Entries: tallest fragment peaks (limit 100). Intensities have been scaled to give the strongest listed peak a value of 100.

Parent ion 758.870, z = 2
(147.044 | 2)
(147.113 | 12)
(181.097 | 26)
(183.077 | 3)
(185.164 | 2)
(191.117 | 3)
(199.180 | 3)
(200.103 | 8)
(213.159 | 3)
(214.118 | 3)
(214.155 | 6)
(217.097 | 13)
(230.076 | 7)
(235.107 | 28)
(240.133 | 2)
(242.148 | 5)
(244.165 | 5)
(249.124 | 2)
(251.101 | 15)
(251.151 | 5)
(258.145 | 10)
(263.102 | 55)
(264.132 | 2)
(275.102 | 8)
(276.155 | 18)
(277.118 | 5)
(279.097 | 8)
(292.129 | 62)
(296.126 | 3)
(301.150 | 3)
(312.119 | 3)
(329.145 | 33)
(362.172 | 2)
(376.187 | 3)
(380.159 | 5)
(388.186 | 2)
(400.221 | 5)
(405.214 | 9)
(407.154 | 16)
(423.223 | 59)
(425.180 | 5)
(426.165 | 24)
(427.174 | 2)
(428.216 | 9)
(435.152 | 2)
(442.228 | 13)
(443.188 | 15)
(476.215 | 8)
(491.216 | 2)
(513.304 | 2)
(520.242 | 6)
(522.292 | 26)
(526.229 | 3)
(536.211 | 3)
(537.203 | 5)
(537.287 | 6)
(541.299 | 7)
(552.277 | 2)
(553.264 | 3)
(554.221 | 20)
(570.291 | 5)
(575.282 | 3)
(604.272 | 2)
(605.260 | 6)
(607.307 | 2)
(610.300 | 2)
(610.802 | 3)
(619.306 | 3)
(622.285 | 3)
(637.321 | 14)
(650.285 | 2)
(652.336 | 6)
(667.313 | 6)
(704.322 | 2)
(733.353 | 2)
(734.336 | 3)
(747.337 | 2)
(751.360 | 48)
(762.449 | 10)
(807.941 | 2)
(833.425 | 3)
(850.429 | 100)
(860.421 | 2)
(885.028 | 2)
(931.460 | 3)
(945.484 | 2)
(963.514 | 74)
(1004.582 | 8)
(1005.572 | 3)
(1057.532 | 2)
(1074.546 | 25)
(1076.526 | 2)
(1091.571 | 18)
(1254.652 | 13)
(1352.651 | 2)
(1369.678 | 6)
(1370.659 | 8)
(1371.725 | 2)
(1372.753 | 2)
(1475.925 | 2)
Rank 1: FDYQIVNDVFEK
Confidence: secure
PTMs: none; Molecular formula: C71H101N15O22; Bond coverage: 11 of 11; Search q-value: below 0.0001; Protein: Guanylate kinase (gmk, P60549); Residues: 160-171; Species: Bdellovibrio bacteriovorus; Stretches of unproven order: none
Assigned peaks: y7 = 850.43, y8 = 963.51, int YQ = 292.13, y3 = 423.22, b2 = 263.10, y6 = 751.36, int VND = 329.15, a2 = 235.11, y4 = 522.29, y9-NH3 = 1074.55, b3 = 426.17, b4 = 554.22, y9 = 1091.57, y2 = 276.16, int DYQ = 407.15, int DY-CO = 251.10, y5 = 637.32, int IVND = 442.23, y1 = 147.11, y2-H2O = 258.15, int VNDV = 428.22, y3-H2O = 405.21, int DY = 279.10, int NDVF = 476.22, int ND = 230.08, b5 = 667.31, int QI-CO = 214.16, y9-H2O²⁺ = 537.29, y11 = 1369.68, int DYQI = 520.24, int FE = 277.12, b4-NH3 = 537.20, int QI = 242.15, int VN = 214.12, a4 = 526.23, y5-H2O = 619.31, y6²⁺ = 376.19, y6-NH3 = 734.34, int IV = 213.16, b4-H2O = 536.21, int FE-CO = 249.12, int IV-CO = 185.16, int DVF = 362.17, y11-NH3 = 1352.65, int DVFE = 491.22, y6-H2O = 733.35, b5-NH3 = 650.29, int YQ-CO = 264.13

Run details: Sample conditions: organism: Bdellovibrio bacteriovorus; material: cells; extract: whole cell extract; method: Q Exactive, HCD, 120 min gradient. Proteins were proteolysed with trypsin. Ions fragmented via HCD.